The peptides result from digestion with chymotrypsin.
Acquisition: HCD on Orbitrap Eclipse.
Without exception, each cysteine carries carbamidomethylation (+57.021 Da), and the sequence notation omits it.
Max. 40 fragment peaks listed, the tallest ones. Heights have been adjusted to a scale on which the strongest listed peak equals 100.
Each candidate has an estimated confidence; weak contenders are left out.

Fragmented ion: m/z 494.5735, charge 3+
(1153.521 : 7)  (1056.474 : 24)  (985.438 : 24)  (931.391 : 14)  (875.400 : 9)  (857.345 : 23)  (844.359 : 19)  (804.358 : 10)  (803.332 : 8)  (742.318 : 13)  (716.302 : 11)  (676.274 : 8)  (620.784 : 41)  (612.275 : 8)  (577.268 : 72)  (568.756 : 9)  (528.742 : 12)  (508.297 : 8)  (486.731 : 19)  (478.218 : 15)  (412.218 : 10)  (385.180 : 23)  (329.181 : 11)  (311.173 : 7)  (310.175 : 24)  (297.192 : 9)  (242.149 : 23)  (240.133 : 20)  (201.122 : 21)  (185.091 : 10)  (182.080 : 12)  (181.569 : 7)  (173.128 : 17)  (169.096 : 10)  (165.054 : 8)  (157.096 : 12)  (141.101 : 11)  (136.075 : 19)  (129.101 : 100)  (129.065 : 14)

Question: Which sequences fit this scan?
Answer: GALSPAKDCGSQKY [99%]

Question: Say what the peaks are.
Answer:
  129.065 b2
  136.075 imm Y
  141.101 internal PA-CO
  157.096 internal SP-CO
  169.096 internal PA
  173.128 internal LS-CO
  182.080 y1
  185.091 internal SP
  201.122 internal LS
  242.149 b3
  297.192 internal PAK
  310.175 y2
  311.173 b4-H2O
  329.181 b4
  412.218 internal PAKD
  528.742 y9^2
  568.756 y10-NH3^2
  577.268 y10^2
  612.275 y11-NH3^2
  620.784 y11^2
  742.318 y6
  857.345 y7
  985.438 y8
  1056.474 y9
  1153.521 y10